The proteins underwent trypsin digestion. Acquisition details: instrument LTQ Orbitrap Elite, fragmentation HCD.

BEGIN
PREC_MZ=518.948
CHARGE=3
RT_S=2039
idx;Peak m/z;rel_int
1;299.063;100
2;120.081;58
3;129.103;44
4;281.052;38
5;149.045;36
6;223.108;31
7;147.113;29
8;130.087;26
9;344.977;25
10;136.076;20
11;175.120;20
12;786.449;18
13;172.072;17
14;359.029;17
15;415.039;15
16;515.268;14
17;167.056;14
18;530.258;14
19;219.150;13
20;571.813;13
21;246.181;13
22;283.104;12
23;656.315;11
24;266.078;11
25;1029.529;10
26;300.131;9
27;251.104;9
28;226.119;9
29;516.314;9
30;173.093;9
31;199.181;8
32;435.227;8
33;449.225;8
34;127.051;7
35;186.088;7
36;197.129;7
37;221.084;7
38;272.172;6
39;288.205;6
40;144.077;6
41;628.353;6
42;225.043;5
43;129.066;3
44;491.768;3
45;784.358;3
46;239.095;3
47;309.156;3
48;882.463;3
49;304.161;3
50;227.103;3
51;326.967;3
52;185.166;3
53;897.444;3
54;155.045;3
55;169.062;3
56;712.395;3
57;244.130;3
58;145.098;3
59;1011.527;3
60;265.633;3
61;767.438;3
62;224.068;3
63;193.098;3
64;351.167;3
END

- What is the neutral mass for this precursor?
  First m/z − 1.00728, then × 3: 1553.822 Da.

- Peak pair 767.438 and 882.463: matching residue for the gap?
  The residue mass of aspartate (D) is 115.027, which matches the gap of 115.025.

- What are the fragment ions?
  m/z 120.081: immonium F
m/z 129.103: y1-H2O
m/z 130.087: y1-NH3
m/z 144.077: a2
m/z 147.113: y1
m/z 155.045: b2-NH3
m/z 172.072: b2
m/z 246.181: y2
m/z 283.104: b3-NH3
m/z 300.131: b3
m/z 515.268: y8(2+)
m/z 571.813: y9(2+)
m/z 628.353: y10(2+)
m/z 767.438: y6
m/z 882.463: y7
m/z 1011.527: y8-H2O
m/z 1029.529: y8

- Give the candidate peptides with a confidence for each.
  1. NGQLLFDRPMHVK - very strong